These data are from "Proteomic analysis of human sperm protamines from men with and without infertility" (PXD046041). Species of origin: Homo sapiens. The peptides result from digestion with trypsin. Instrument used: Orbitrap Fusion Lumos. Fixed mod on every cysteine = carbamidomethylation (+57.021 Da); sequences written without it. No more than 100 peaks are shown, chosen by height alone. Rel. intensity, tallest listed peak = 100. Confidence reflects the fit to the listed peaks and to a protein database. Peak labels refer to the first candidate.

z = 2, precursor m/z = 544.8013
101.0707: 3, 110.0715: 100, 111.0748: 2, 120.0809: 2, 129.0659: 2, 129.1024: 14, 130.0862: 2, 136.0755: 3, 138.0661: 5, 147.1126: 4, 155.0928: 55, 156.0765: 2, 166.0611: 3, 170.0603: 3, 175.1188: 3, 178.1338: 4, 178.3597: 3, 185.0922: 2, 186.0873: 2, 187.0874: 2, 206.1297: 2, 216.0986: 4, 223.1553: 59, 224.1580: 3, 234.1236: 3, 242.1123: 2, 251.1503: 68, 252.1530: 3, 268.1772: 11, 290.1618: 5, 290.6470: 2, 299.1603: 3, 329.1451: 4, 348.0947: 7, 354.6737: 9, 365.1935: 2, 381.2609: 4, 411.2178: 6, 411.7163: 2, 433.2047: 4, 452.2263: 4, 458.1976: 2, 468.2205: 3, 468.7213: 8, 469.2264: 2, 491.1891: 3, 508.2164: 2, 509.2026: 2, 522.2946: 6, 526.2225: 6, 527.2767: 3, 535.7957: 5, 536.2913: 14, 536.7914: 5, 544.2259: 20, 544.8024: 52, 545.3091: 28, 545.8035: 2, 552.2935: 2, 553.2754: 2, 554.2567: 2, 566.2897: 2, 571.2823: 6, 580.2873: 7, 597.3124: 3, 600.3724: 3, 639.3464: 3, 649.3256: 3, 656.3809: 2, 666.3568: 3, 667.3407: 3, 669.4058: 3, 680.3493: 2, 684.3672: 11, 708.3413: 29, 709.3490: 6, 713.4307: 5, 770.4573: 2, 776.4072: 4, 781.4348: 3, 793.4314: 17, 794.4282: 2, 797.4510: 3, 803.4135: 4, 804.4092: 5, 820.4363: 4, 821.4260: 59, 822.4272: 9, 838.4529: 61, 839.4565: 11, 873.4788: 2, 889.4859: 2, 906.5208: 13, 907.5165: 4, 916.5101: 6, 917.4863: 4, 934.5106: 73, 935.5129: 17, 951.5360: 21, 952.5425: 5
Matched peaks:
101.0707 → immonium Q
110.0715 → immonium H
111.0748 → immonium H M+1
175.1188 → y(1)
223.1553 → a(2)
224.1580 → a(2) M+1
251.1503 → b(2)
252.1530 → b(2) M+1
290.1618 → b(3)-H2O
411.2178 → y(7)-NH3 2+
411.7163 → y(7)-NH3 2+ M+1
535.7957 → parent-H2O 2+
544.8024 → parent 2+
545.3091 → parent 2+ M+1
781.4348 → y(6)
820.4363 → y(7)-H2O
821.4260 → y(7)-NH3
822.4272 → y(7)-NH3 M+1
838.4529 → y(7)
839.4565 → y(7) M+1
934.5106 → y(8)-NH3
935.5129 → y(8)-NH3 M+1
951.5360 → y(8)
952.5425 → y(8) M+1
Candidate sequences:
1) HIGDLLQHR | high
Mods: none; Molecular formula: C47H77N17O13; Monoisotopic mass: 1087.5887 Da; Bonds covered: 4 of 8; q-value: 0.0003; Species: Homo sapiens; Observed mass: 1087.588 Da; Residues the ladder does not order: D4-H8